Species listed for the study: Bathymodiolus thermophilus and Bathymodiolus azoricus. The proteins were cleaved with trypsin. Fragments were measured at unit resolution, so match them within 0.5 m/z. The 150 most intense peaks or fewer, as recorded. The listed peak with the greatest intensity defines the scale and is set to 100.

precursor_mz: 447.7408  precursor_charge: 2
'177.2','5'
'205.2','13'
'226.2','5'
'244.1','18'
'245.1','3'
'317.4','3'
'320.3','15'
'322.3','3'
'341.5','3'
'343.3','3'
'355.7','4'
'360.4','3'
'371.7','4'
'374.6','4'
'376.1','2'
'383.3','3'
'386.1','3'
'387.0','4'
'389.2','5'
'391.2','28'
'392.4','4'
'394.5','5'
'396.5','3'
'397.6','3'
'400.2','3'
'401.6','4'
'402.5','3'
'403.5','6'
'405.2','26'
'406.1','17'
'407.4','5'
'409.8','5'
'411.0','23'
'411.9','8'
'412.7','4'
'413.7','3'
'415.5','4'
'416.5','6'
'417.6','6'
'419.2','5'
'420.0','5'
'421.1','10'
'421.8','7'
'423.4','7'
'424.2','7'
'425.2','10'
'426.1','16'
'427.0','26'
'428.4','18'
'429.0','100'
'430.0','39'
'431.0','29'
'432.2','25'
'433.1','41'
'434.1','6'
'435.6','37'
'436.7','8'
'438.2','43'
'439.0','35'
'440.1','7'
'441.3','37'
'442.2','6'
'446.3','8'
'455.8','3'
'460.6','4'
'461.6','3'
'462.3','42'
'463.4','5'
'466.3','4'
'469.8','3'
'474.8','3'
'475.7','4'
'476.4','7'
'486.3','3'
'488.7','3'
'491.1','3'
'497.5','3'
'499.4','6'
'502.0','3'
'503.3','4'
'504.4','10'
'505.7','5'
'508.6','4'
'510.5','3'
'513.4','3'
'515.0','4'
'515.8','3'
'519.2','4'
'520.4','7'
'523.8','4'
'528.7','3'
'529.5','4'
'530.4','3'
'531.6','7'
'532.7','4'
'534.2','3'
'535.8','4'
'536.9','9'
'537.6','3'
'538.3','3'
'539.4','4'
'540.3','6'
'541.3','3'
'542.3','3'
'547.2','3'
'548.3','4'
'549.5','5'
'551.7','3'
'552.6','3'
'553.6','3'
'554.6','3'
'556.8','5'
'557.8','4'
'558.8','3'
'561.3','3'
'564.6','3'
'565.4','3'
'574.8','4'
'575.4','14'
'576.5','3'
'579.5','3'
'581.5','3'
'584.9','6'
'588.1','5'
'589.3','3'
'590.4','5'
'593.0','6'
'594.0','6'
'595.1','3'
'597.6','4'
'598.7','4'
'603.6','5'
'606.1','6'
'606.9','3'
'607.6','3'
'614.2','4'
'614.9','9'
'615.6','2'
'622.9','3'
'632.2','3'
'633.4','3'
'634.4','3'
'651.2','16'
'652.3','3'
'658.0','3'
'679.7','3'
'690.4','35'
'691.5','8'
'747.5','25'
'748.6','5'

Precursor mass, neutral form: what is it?
Neutral mass: 893.467 Da; formula: (m/z − 1.00728) × 2.

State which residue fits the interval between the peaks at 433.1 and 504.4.
The step is 71.3; alanine (A) has residue mass 71.0 and matches it.

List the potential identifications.
FGDIAFPK (0.99)

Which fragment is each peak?
462.3: y4 | 433.1: b4 | 690.4: y6 | 391.2: y3 | 747.5: y7 | 244.1: y2 | 651.2: b6 | 320.3: b3 | 575.4: y5 | 205.2: b2 | 504.4: b5 | 691.5: y6 13C | 434.1: b4 13C | 463.4: y4 13C | 652.3: b6 13C | 576.5: y5 13C

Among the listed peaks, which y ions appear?
y2, y3, y4, y5, y6 and y7.

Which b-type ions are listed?
b2, b3, b4, b5 and b6.

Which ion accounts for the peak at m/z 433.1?
m/z 433.1: b4, the first 4 residues (FGDI), charge 1+.

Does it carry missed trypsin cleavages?
No site was missed.